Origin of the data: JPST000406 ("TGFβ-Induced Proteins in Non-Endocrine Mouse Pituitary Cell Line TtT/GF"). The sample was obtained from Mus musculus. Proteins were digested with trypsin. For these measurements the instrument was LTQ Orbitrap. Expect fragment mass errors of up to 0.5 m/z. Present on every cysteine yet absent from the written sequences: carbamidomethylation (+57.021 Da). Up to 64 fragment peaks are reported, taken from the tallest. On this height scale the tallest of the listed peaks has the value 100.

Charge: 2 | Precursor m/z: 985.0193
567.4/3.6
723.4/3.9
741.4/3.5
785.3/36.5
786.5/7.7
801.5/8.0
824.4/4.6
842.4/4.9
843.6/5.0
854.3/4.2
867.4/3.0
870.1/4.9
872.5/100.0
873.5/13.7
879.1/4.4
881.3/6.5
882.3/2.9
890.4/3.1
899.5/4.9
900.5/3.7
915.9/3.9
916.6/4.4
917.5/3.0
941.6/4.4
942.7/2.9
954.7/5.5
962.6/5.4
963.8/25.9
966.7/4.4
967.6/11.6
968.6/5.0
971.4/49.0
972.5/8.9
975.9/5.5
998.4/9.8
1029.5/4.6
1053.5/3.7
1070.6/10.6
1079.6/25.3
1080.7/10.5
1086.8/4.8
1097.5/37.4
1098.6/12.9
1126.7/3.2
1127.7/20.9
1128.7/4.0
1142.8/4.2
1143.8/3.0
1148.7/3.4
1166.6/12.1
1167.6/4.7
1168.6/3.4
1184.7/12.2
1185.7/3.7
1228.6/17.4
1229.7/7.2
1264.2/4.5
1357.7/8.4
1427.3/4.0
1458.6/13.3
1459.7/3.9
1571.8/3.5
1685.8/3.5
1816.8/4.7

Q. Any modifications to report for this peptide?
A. Yes. Modification entry: a heavy SILAC label on K18.

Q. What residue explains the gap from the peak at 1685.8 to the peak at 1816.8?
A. Observed difference: 131.0. Matching residue: methionine (M). Residue mass: 131.0.

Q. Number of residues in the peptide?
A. Number of residues: 18.

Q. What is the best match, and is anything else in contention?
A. VLGQLTETGVVSPEQFMK[+6.0201]
Conf.: 0.99
Also possible: nothing close

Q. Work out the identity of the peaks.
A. 723.4 b7-H2O; 741.4 b7; 785.3 y6; 824.4 b8-H2O; 842.4 b8; 854.3 y7-H2O; 872.5 y7; 873.5 y7 iso1; 879.1 y16²⁺; 881.3 b9-H2O; 899.5 b9; 971.4 y8; 972.5 y8 iso1; 975.9 precursor-H2O²⁺; 998.4 b10; 1053.5 y9-NH3; 1070.6 y9; 1079.6 b11-H2O; 1080.7 b11-H2O iso1; 1097.5 b11; 1098.6 b11 iso1; 1127.7 y10; 1128.7 y10 iso1; 1166.6 b12-H2O; 1184.7 b12; 1185.7 b12 iso1; 1228.6 y11; 1229.7 y11 iso1; 1357.7 y12; 1458.6 y13; 1459.7 y13 iso1; 1571.8 y14; 1685.8 b16; 1816.8 b17

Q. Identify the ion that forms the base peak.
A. That's y7 at m/z 872.5, in other words the last 7 residues (SPEQFMK), charge 1+.

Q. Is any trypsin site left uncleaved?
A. It has none.

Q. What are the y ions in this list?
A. y6, y7, y8, y9, y10, y11, y12, y13, y14 and y16.